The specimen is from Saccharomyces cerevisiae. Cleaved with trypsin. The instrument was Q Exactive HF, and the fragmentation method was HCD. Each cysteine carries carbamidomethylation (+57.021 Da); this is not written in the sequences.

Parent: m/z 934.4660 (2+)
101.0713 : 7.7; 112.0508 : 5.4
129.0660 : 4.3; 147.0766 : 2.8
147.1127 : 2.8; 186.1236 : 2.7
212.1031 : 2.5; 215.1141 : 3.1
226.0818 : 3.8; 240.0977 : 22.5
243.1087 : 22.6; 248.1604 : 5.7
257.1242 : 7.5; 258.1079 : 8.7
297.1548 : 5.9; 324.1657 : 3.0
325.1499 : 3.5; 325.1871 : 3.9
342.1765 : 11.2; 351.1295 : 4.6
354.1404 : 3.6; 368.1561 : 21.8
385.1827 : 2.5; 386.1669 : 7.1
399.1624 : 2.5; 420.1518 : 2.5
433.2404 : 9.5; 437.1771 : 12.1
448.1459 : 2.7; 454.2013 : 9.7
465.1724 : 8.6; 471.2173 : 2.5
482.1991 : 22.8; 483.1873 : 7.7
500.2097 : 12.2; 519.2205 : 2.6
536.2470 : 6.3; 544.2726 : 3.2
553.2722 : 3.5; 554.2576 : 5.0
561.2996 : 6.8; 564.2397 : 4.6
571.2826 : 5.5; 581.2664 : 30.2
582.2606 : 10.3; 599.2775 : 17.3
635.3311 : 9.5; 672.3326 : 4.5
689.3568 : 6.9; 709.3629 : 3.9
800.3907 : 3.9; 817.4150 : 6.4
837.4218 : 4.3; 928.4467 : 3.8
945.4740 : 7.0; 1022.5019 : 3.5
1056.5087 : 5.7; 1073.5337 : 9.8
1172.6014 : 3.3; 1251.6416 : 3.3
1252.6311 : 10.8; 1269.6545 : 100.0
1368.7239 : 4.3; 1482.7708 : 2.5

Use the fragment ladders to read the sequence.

The precursor's neutral mass is 1866.917 Da, given m/z 934.4660 and charge 2+.

y ions in order from the C-terminus, measured from water plus a proton (19.018):
y1 147.1127: +128.0949 = K
y2 248.1604: +101.0477 = T
y4 433.2404: +185.0800 = perhaps A + N, or G + Q (order unknown)
y5 561.2996: +128.0592 = Q
y6 689.3568: +128.0572 = Q
y7 817.4150: +128.0582 = Q
y8 945.4740: +128.0590 = Q
y9 1073.5337: +128.0597 = Q
y10 1172.6014: +99.0677 = V
y11 1269.6545: +97.0531 = P
y12 1368.7239: +99.0694 = V
y13 1482.7708: +114.0469 = N
Last y ion to MH+: 385.15 = a gap of unknown composition

b ladder (N-terminus first), start = proton (1.007):
b2 258.1079: +257.1006 = perhaps A + W, or C(+57.02) + P, or E + Q (order unknown)
b3 386.1669: +128.0590 = Q
b4 500.2097: +114.0428 = N
b5 599.2775: +99.0678 = V

These steps get as far as [257.1006]QNVPVQQQQQ[185.0800]TK, leaving the gaps open.

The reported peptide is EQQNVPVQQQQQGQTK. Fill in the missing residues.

The gap of 257.1006 is EQ, calculated 257.101.
The gap of 185.0800 is GQ, calculated 185.080.
The peptide's calculated mass is 1866.918 Da.

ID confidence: 0.99
Peak annotations: 147.1127: y1 +K, 248.1604: y2 +T, 433.2404: y4 +GQ, 561.2996: y5 +Q, 689.3568: y6 +Q, 817.4150: y7 +Q, 945.4740: y8 +Q, 1073.5337: y9 +Q, 1172.6014: y10 +V, 1269.6545: y11 +P, 635.3311: y11++, 1368.7239: y12 +V, 1482.7708: y13 +N, 258.1079: b2 +EQ, 386.1669: b3 +Q, 500.2097: b4 +N, 599.2775: b5 +V, 544.2726: y5-NH3, 672.3326: y6-NH3, 800.3907: y7-NH3, 928.4467: y8-NH3, 1056.5087: y9-NH3, 1251.6416: y11-H2O, 1252.6311: y11-NH3, 240.0977: b2-H2O, 368.1561: b3-H2O, 482.1991: b4-H2O, 483.1873: b4-NH3, 581.2664: b5-H2O, 571.2826: a5, 215.1141: int(QN-CO), 243.1087: int(QN), 257.1242: int(QQ), 325.1871: int(PVQ), 342.1765: int(QNV), 385.1827: int(QQQ), 709.3629: int(PVQQQQ), 101.0713: Imm-Q